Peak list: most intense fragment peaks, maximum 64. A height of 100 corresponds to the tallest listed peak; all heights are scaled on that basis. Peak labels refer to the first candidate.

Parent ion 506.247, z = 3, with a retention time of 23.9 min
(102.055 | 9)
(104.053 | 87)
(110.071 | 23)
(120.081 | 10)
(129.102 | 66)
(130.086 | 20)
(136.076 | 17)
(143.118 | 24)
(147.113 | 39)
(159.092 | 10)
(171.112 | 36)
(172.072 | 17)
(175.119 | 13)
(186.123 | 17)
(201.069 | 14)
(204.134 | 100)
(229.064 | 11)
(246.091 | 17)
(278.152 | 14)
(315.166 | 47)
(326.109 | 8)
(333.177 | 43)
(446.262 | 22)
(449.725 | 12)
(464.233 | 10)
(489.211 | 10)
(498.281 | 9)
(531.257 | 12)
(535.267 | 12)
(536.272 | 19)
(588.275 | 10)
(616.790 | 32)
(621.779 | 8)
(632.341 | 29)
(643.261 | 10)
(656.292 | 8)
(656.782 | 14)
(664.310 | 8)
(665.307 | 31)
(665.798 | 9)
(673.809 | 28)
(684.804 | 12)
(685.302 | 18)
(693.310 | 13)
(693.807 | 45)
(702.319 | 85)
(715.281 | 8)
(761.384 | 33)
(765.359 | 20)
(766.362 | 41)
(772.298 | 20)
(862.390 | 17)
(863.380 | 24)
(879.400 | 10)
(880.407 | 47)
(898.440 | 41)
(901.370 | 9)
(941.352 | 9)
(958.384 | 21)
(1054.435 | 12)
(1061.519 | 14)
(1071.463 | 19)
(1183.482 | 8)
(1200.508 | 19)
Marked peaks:
ion	m/z
y1 +K	147.113
y2 +G	204.134
y3 +E	333.177
y4 +I	446.262
y5 +W	632.341
y6 +E	761.384
y7 +H	898.440
y7++	449.725
y8++ +Y	531.257
y9++ +N	588.275
y10++ +G	616.790
y11++ +N	673.809
y12++ +G	702.319
b2 +LG	171.112
b9	1071.463
y1-H2O	129.102
y1-NH3	130.086
y2-H2O	186.123
y3-H2O	315.166
y12-H2O++	693.310
y12-NH3++	693.807
b9-NH3	1054.435
a2	143.118
internal GN	172.072
immonium E	102.055
immonium H	110.071
immonium Y	136.076
immonium W	159.092
Peptide: LGNGNYHEWIEGK (confidence 99%)
Modified residues: none; Molecular formula: C68H97N19O21; Cleavages seen: 12 of 12; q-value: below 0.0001; Organism: Akkermansia muciniphila
Another precursor seems to contribute: MNTEAWMK/2 at m/z 505.73, with b2 246.091, y2 278.152, y3 464.233, y4 535.267, y5 664.310, y6 765.359, y7 879.400

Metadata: The biological material was derived from Akkermansia muciniphila ATCC BAA-835. The sample: strain: MucT (ATCC BAA-835); material: cells; medium: basal medium; treatment: vehicle control; time: 21 h. Proteins were subjected to digestion with trypsin. Instrument and fragmentation method: Orbitrap Exploris 480, HCD.